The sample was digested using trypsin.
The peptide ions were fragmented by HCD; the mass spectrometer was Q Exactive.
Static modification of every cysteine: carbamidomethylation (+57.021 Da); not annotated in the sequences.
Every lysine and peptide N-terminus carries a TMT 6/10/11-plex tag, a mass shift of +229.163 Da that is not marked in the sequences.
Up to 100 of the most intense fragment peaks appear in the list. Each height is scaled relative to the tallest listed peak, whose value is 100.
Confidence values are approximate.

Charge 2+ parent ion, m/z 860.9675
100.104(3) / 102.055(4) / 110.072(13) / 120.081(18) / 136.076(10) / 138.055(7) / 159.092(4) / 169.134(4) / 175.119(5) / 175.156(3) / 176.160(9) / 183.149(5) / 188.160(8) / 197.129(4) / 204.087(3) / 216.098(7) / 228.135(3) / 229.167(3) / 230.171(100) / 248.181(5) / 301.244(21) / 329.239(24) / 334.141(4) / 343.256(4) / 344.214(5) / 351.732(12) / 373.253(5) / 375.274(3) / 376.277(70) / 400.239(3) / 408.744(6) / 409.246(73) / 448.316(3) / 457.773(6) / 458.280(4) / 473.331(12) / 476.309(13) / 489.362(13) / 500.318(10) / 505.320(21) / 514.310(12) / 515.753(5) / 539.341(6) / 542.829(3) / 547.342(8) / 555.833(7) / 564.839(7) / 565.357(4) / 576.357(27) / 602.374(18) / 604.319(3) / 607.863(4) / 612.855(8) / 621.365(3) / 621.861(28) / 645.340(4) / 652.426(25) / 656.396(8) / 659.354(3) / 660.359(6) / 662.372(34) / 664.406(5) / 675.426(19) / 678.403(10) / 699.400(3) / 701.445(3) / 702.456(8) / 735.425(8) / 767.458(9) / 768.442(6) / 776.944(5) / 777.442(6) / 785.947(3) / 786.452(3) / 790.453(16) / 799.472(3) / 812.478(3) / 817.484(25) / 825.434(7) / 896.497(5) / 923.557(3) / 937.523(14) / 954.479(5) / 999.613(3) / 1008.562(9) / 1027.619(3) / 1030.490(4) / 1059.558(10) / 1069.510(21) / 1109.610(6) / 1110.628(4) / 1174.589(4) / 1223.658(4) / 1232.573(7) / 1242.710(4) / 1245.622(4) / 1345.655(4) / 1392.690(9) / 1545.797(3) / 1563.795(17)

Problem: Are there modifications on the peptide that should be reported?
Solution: No reportable modification.

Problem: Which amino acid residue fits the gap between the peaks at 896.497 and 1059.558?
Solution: A difference of 163.061 is observed; it matches tyrosine (Y), residue mass 163.063.

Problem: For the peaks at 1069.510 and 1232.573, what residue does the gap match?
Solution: The gap comes to 163.063. The residue that fits is tyrosine (Y), residue mass 163.063.

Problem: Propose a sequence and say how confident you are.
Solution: VFADYEDYIK 0.99

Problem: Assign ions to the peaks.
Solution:
mz,ion
102.055,imm. E
120.081,imm. F
136.076,imm. Y
230.171,cleaved tag
301.244,a1+
329.239,b1+
334.141,int(FAD)
376.277,y1+
448.316,a2+
476.309,b2+
489.362,y2+
547.342,b3+
652.426,y3+
662.372,b4+
767.458,y4+
825.434,b5+
896.497,y5+
954.479,b6+
1059.558,y6+
1069.510,b7+
1174.589,y7+
1232.573,b8+
1245.622,y8+
1345.655,b9+
1392.690,y9+

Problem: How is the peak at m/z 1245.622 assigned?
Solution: The peak at m/z 1245.622 comes from y8+, that is, the last 8 residues (ADYEDYIK), charge 1+.

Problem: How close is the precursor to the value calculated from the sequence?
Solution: The theoretical m/z is 860.9635, which gives an error of +4.6 ppm.